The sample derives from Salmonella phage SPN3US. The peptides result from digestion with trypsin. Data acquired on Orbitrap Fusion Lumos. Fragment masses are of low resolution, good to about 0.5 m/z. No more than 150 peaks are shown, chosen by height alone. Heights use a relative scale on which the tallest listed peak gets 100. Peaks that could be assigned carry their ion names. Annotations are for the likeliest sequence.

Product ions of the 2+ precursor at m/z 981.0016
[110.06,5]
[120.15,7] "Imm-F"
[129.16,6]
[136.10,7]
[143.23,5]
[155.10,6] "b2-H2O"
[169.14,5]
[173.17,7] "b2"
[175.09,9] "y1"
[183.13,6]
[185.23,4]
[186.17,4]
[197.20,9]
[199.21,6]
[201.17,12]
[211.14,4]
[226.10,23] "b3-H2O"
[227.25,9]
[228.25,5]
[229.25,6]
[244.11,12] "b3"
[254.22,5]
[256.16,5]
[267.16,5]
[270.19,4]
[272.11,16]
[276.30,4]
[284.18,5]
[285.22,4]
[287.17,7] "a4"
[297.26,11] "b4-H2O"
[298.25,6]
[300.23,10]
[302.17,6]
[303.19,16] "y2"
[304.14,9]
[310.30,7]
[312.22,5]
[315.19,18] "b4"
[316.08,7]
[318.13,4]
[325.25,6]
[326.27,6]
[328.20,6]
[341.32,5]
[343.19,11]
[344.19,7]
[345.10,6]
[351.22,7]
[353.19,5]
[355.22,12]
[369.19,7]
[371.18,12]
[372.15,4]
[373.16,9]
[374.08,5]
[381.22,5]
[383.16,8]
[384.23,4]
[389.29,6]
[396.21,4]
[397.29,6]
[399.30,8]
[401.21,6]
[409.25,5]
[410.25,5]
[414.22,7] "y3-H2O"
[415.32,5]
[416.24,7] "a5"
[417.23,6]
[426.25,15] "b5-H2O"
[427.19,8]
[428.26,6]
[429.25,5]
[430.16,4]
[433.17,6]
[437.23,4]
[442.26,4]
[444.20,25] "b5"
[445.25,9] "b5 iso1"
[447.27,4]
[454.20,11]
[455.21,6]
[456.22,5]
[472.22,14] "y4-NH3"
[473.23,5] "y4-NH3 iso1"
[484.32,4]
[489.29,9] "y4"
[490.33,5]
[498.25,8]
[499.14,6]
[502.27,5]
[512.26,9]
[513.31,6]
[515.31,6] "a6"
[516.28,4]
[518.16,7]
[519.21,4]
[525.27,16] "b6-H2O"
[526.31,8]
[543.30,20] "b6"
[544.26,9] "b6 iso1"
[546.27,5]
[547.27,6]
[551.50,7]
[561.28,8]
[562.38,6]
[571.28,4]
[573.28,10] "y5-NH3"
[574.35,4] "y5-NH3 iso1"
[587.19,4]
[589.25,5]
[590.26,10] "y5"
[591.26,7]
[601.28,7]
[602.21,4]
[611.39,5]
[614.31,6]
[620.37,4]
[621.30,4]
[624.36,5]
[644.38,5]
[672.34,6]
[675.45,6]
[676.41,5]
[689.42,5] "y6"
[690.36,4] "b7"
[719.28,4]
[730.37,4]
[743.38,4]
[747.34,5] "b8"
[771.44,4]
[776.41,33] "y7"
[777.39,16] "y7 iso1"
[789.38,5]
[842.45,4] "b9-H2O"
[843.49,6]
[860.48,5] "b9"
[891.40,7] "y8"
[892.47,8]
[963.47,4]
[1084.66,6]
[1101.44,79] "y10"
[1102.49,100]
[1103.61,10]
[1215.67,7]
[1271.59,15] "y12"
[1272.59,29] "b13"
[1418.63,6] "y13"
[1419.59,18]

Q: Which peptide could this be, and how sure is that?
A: ATAAEVFGLPLDSVTGEQR (confidence 0.99)

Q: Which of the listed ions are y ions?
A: y1, y2, y4, y5, y6, y7, y8, y10, y12 and y13.

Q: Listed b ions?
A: b2, b3, b4, b5, b6, b7, b8, b9 and b13.